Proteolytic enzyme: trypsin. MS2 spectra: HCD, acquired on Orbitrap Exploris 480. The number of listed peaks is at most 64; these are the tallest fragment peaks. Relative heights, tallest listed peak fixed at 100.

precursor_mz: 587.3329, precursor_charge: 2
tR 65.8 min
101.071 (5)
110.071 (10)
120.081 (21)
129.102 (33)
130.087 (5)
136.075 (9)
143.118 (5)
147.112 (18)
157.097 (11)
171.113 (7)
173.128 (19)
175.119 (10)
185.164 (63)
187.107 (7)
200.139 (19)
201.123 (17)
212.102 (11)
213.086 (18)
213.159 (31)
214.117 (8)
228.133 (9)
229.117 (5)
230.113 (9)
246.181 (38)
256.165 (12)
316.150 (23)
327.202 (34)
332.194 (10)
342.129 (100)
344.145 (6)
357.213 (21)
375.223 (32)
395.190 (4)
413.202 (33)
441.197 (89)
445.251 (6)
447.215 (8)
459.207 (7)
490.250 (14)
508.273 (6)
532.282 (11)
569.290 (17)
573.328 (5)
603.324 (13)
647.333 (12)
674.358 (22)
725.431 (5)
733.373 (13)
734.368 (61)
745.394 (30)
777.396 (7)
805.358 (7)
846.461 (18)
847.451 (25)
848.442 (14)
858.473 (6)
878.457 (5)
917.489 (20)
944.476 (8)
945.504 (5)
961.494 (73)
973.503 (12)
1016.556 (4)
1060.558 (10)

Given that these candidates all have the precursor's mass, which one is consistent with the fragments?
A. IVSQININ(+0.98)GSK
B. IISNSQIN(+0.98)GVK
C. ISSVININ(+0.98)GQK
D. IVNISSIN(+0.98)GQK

Answer D: IVNISSIN(+0.98)GQK. In terms of matched b and y ions, the counts are 4 for A, 3 for B, 6 for C and 10 for D.

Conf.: 90%
Ion assignments: imm. Q at 101.071, y1-18 at 129.102, y1-17 at 130.087, y1 at 147.112, a2 at 185.164, b2 at 213.159, internal SIN(+0.98) at 316.150, b3 at 327.202, y3 at 332.194, y4 at 447.215, y6 at 647.333, y7 at 734.368, y8 at 847.451, y9-17 at 944.476, y9 at 961.494, y10 at 1060.558